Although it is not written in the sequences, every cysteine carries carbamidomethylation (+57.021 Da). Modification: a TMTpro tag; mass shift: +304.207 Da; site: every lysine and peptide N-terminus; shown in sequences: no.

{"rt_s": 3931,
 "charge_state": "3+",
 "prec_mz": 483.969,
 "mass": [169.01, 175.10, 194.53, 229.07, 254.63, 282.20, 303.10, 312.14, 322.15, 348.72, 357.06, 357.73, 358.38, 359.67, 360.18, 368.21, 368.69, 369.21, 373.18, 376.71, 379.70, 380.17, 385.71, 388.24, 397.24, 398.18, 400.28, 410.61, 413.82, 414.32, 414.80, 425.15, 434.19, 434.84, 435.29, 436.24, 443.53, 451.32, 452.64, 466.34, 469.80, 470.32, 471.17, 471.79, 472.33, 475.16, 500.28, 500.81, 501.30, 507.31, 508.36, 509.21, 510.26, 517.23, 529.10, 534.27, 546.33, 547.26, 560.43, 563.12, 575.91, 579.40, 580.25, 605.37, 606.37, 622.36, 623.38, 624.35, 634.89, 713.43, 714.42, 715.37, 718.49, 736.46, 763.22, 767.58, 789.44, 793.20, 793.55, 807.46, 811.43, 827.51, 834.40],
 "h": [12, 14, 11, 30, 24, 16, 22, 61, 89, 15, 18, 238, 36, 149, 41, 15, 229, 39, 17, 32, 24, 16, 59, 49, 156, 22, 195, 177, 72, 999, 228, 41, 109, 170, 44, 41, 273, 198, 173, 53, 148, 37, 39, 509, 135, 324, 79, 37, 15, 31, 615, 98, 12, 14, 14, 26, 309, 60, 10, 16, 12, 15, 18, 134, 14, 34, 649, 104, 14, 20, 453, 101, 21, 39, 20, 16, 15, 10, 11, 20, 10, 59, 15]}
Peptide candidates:
1) QLPAIDGK [secure, 99%]
PTMs: only the fixed ones | Formula: C53[13C]14H114N12[15N]4O18 | Calculated monoisotopic mass: 1448.8848 Da | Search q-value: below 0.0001 | Protein match: Acetoacetate decarboxylase (KY5_2595c, A0A291Q812) | Position in protein: 189-196 | Taxon: Streptomyces formicae | Precursor neutral mass: 1448.885 Da | Residues whose order the peaks leave open: Q1-L2
Marked peaks:
mz,ion
414.32,b5++
623.38,y3
508.36,y2
471.79,b6++
714.42,b4
546.33,b2
357.73,b4++
368.69,y4++
451.32,y1
452.64,y6++
359.67,y4-H2O++
605.37,y3-H2O
624.35,y3 isotope
715.37,b4 isotope
509.21,y2 isotope
312.14,y3++
547.26,b2 isotope
827.51,b5
736.46,y4
254.63,y2++
807.46,y5
606.37,y3-H2O isotope

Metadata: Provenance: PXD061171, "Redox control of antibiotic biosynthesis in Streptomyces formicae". Sampled organism(s): Streptomyces formicae. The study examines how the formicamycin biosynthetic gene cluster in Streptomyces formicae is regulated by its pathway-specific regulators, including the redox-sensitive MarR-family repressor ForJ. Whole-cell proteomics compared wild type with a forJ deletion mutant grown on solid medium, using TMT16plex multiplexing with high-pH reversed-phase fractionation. Experimental condition: material: whole-cell biomass; medium: SFM agar; time: 5 days growth. Protein digestion was performed with trypsin. Recorded with CID fragmentation (instrument: Orbitrap Eclipse). Low-resolution MS/MS; allow 0.5 m/z on fragment masses.